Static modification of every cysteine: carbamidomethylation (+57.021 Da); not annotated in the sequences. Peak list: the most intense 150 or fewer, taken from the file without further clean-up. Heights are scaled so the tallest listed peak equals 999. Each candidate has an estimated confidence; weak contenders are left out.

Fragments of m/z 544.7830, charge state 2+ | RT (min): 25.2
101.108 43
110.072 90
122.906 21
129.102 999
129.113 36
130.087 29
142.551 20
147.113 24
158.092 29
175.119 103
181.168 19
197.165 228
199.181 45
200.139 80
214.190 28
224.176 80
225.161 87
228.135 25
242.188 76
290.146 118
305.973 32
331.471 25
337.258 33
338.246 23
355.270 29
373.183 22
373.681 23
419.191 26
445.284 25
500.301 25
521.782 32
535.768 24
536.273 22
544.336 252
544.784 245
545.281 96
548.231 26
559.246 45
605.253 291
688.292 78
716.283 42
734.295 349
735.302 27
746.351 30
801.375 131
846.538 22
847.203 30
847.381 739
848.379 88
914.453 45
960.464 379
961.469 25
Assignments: 175.119 y1, 290.146 y2, 419.191 y3, 548.231 y4, 605.253 y5, 734.295 y6, 847.381 y7, 960.464 y8, 242.188 b2, 355.270 b3, 914.453 b8, 158.092 y1-NH3, 716.283 y6-H2O, 224.176 b2-H2O, 225.161 b2-NH3, 337.258 b3-H2O, 338.246 b3-NH3, 101.108 a1, 214.190 a2, 544.784 parent^2+, 129.113 imm R, 545.281 parent^2+ 13C, 735.302 y6 13C, 848.379 y7 13C, 961.469 y8 13C
Leading candidate: KLLEGEES(+27.99)R (prob. 90%)
Mods: formylation on S8; Explained intensity: 56%; Neutral mass: 1087.551 Da; Order not shown by the fragments: none

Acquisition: Source species: Homo sapiens. Sample details: run type: fraction series; material: kidney cortex biopsy, pooled; fraction: gel slice 13. The proteins had been digested by trypsin. The instrument in this experiment was Q Exactive HF.